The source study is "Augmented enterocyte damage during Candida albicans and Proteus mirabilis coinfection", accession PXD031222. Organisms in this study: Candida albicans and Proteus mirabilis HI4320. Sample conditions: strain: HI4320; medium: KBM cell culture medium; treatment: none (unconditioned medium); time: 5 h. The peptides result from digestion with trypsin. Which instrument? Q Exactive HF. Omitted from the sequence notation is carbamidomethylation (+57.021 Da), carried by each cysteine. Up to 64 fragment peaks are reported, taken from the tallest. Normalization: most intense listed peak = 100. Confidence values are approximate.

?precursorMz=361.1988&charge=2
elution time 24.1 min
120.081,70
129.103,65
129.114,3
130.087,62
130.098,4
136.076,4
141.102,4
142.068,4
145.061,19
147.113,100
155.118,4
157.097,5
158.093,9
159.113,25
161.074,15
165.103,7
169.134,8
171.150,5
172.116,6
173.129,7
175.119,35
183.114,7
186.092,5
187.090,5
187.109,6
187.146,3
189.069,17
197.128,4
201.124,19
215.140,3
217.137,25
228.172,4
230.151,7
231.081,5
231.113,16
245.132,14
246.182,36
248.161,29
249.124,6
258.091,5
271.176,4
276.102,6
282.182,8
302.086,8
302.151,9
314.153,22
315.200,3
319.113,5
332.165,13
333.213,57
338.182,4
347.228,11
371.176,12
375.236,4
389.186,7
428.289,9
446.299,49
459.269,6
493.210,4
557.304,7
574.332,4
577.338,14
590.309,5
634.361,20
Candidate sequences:
  SGMLSVK (high)
Mass error: -1.3 ppm; Bond coverage: 6 of 6; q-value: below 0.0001; Protein: Fumarate and nitrate reduction regulatory protein (fnr, B4ETT3); Residues: 221-227; Organism: Proteus mirabilis; Measured neutral mass: 720.383 Da; Stretches of unproven order: none
Interpreted peaks: 147.113 = y(1), 129.103 = y(1)-H2O, 130.087 = y(1)-NH3, 333.213 = y(3), 446.299 = y(4), 246.182 = y(2), 217.137 = int(ML-CO), 159.113 = int(SV-CO), 314.153 = int(MLS-H2O), 634.361 = y(6), 145.061 = b(2), 201.124 = int(LS), 189.069 = int(GM), 161.074 = int(GM-CO), 577.338 = y(5), 245.132 = int(ML), 332.165 = int(MLS), 371.176 = b(4)-H2O, 302.151 = int(GML), 428.289 = y(4)-H2O, 389.186 = b(4), 173.129 = int(LS-CO), 183.114 = int(LS-H2O), 187.109 = int(SV), 276.102 = b(3), 258.091 = b(3)-H2O, 228.172 = y(2)-H2O, 215.140 = y(4)-NH3++, 315.200 = y(3)-H2O